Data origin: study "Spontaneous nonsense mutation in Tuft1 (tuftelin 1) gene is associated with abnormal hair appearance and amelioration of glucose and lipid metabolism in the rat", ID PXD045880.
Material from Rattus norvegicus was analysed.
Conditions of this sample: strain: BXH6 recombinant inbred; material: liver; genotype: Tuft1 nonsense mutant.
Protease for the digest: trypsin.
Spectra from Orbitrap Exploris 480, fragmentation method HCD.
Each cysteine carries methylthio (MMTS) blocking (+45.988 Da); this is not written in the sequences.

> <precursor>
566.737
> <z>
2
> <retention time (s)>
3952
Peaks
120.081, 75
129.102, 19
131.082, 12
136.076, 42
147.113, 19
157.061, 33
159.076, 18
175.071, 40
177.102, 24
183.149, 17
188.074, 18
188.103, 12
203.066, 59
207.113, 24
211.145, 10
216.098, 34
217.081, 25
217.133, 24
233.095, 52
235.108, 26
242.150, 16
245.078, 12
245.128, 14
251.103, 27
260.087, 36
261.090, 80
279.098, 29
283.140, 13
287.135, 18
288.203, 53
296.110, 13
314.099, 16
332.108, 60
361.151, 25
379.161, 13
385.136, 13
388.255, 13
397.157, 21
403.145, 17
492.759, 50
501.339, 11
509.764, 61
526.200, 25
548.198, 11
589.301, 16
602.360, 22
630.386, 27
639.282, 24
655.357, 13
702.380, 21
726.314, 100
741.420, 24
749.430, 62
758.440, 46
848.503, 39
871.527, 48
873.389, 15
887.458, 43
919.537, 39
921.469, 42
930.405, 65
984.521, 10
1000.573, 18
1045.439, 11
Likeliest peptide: SDGFSIETCK (prob. 99%)
Modifications: only the fixed ones
Formula: C46H73N11O18S2
Theoretical neutral mass: 1131.4576 Da
Intensity explained: 27%
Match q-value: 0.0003
Protein: Calpain-2 catalytic subunit (Capn2, Q07009)
Protein positions: 569-578
Observed mass: 1131.459 Da
Order not fixed by the main ion series: none
Peak labels: 120.081: immonium F, 129.102: y1-H2O+, 147.113: y1+, 175.071: a2+, 203.066: b2+, 260.087: b3+, 296.110: y2+, 397.157: y3+, 526.200: y4+, 639.282: y5+, 726.314: y6+, 873.389: y7+, 930.405: y8+, 1045.439: y9+
Probable second peptide in the scan: MELQEIQLK, 2+, precursor 566.31. Ions: 261.090: b2+, 388.255: y3+, 501.339: y4+, 630.386: y5+, 758.440: y6+, 871.527: y7+, 1000.573: y8+